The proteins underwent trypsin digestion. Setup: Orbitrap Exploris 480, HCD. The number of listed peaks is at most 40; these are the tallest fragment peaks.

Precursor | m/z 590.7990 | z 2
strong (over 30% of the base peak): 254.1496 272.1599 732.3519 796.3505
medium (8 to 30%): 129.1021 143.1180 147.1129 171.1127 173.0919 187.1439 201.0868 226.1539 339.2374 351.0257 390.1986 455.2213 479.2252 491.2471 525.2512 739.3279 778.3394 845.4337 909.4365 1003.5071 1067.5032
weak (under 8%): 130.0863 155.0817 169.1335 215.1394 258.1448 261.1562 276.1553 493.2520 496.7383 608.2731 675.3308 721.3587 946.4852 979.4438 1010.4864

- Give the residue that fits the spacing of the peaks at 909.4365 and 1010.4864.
  Gap: 101.0499 | Match: threonine (T) | Residue mass: 101.0477

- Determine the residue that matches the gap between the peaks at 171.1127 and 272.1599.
  The spacing of 101.0472 matches threonine (T), whose residue mass is 101.0477.

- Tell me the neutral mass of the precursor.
  The expression (m/z − 1.00728) × 2 evaluates to 1179.583 Da.

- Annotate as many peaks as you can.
  y1 (147.11), y2 (276.16), y3 (390.20), y4 (491.25), y6 (739.33), y7 (796.35), y8 (909.44), y8 2+ (455.22), y9 (1010.49), y10 (1067.50), b2 (171.11), b3 (272.16), y1-H2O (129.10), y1-NH3 (130.09), y2-H2O (258.14), y6-CH4SO (675.33), y7-CH4SO (732.35), y7-H2O (778.34), y8-CH4SO (845.43), y9-CH4SO (946.49), y9-H2O 2+ (496.74), y10-CH4SO (1003.51), y10-H2O 2+ (525.25), b3-H2O (254.15), a2 (143.12), internal TL-CO (187.14), internal TL (215.14)

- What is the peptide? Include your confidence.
  LGTLGM[Oxidation]TTNEK
Est. probability: 0.99
Alternatives: none

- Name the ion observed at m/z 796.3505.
  mz=796.3505; ion=y7; description=the last 7 residues (GMTTNEK), charge 1+